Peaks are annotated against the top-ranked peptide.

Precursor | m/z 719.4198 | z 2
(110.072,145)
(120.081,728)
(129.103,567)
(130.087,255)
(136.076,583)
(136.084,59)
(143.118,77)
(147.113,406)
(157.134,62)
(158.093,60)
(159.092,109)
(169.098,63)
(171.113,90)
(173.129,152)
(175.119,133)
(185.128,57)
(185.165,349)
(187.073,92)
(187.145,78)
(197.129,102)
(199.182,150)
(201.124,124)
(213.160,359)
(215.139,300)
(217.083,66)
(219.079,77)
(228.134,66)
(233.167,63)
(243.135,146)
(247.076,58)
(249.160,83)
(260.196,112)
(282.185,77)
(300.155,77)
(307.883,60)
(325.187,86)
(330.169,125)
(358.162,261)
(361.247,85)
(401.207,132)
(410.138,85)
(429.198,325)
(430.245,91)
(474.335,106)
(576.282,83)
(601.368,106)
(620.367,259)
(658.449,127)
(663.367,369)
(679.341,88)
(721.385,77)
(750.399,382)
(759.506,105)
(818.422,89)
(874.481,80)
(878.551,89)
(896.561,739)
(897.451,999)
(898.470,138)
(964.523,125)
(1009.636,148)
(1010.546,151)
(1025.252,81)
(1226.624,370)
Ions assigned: y1 +K = 147.11; y2 +L = 260.20; y3 +T = 361.25; y4 +L = 474.34; y6 +AI = 658.45; y7 +T = 759.51; y8 +H = 896.56; y9 +I = 1009.64; b2 +LE = 243.14; b3 +D = 358.16; b4 +A = 429.20; b6 +IH = 679.34; b9 +TAI = 964.52; y1-H2O = 129.10; y1-NH3 = 130.09; y8-H2O = 878.55; a2 = 215.14; a3 = 330.17; a4 = 401.21; internal DAI = 300.16; H immonium = 110.07
Candidates, best first:
  LEDAIHTAILTLK [high, 99%]
Formula: C65H112N16O20; Mass error: +0.8 ppm; Explained intensity: 38%; Bonds covered: 10 of 12; Taxon: Homo sapiens

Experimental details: The sample was obtained from Homo sapiens. Acquired with HCD fragmentation.